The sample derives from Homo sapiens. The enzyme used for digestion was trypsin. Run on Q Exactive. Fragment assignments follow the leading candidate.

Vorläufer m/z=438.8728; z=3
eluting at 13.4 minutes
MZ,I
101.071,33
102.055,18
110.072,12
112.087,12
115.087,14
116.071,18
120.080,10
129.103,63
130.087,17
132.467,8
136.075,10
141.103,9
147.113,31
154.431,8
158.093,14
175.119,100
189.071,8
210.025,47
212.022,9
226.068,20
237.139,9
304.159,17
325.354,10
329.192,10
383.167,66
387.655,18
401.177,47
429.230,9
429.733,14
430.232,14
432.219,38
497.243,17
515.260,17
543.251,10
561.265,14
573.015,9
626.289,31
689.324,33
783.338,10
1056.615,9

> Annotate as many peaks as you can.
175.119: y1+, 383.167: b3-H2O+, 401.177: b3+, 432.219: y3+, 101.071: immonium Q, 689.324: y5+, 626.289: b5+, 102.055: a1+, 497.243: int RDPQ, 304.159: y2+, 561.265: y4+, 158.093: y1-NH3+, 112.087: immonium R-NH3, 543.251: y4-H2O+

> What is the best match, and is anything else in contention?
ERDPQQEQER
Assignment confidence: 99%

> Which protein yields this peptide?
Tether containing UBX domain for GLUT4 (ASPSCR1, Q9BZE9), residues 300 to 309.

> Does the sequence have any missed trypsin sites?
1, located after R2.

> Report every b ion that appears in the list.
b3 and b5.